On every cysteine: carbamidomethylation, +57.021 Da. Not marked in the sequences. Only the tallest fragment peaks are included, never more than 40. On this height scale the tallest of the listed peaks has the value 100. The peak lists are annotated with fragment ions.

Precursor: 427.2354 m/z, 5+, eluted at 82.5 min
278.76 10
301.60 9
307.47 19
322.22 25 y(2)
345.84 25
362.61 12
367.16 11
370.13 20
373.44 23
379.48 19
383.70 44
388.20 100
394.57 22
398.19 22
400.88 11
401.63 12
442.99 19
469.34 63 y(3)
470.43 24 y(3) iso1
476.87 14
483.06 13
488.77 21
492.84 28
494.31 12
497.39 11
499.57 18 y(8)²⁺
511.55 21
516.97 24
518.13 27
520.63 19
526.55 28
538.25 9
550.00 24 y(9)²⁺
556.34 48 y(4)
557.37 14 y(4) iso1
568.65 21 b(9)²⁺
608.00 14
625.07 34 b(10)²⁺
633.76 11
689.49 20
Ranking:
* DRYKKLDDTLKSISFRF - high
Modified residues: none; Share of listed intensity explained: 29%; Cleavages seen: 6 of 16; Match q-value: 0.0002; Protein's organism: Schizosaccharomyces pombe; Precursor neutral mass: 2131.141 Da; Order not shown by the fragments: D1-D8, K11-I13, R16-F17

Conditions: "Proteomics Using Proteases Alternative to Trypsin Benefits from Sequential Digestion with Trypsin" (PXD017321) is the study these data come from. Source species: Schizosaccharomyces pombe OY26. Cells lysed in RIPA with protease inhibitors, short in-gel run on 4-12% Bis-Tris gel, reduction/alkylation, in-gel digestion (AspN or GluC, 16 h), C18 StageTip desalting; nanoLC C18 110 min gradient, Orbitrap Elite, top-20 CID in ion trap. Experimental condition: strain: oy26; material: whole cell lysate; extract: in-gel digest with AspN. The enzyme used for digestion was Asp-N. Run on LTQ Orbitrap Elite, fragmented with CID. Fragment m/z values are accurate only to about 0.5.